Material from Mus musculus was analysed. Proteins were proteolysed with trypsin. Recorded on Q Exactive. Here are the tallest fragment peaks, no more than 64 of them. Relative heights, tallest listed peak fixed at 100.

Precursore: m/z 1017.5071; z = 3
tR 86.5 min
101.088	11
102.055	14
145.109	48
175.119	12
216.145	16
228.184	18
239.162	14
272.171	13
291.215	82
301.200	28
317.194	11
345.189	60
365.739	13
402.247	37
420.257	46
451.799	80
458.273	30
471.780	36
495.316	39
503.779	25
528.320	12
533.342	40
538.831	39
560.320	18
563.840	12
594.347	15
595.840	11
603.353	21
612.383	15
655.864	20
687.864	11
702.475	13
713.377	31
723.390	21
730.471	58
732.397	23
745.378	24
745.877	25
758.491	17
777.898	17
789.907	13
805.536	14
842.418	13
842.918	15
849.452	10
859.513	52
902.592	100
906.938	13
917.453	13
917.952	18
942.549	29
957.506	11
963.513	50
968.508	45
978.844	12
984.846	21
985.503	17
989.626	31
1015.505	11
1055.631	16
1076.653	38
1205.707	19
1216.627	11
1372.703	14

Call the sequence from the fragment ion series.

The uncharged mass of the precursor at m/z 1017.5071 (3+) is 3049.499 Da.

y series, C-terminal residue first, counted from water plus a proton (19.018):
y1 291.215: +272.197 = K(+144.10)
y2 420.257: +129.042 = E
y3 533.342: +113.085 = L/I
y4 805.536: +272.194 = K(+144.10)
y5 902.592: +97.056 = P
y6 989.626: +87.034 = S
y7 1076.653: +87.027 = S
y8 1205.707: +129.054 = E
The whole peptide (MH+) lies 1844.80 above the last y ion, matching an unassigned stretch

b-ion series, N-terminus onward, starting at 1.007 (a proton):
b1 216.145: +215.138 = A with the terminal +144.10
b2 345.189: +129.044 = E
b3 458.273: +113.084 = L/I
b4 730.471: +272.198 = K(+144.10)
b5 859.513: +129.042 = E

Between the cleavages of b 859.513 and y 1205.707, by the precursor mass: 986.29 = an unassigned stretch

Reading, N- to C-terminus: (+144.10)-AELK(+144.10)E[gap 986.29]ESSPK(+144.10)LEK(+144.10) (unresolved stretches are given as masses). I and L are not distinguished.

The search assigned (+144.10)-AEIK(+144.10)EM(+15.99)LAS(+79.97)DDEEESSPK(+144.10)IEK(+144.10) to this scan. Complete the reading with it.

- M(+15.99)LAS(+79.97)DDEE: calculated 986.294, observed 986.29
The whole peptide comes to 3049.490 Da, against 3049.499 measured.

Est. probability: 0.99
Fragment annotation:
902.592 y(5)
291.215 y(1)
451.799 y(5)(2+)
345.189 b(2)
730.471 b(4)
859.513 b(5)
145.109 whole tag
420.257 y(2)
533.342 y(3)
495.316 y(6)(2+)
538.831 y(7)(2+)
1076.653 y(7)
402.247 y(2)-H2O
989.626 y(6)
458.273 b(3)
942.549 b(6)-CH4SO
503.779 b(6)(2+)
745.877 b(11)-H3PO4(2+) iso1
745.378 b(11)-H3PO4(2+)
732.397 y(10)(2+)
723.390 y(10)-H2O(2+)
603.353 y(8)(2+)
984.846 precursor-H3PO4(3+)
1205.707 y(8)
917.952 y(14)-H3PO4(2+) iso1
560.320 b(7)(2+)
1055.631 b(7)-CH4SO
216.145 b(1)
612.383 internal PK(+144.10)IE
594.347 y(8)-H2O(2+)
805.536 y(4)
102.055 imm. E
917.453 y(14)-H3PO4(2+)
365.739 b(4)(2+)
789.907 y(11)(2+)
702.475 a(4)
595.840 b(8)(2+)
317.194 a(2)
687.864 b(10)-H3PO4(2+)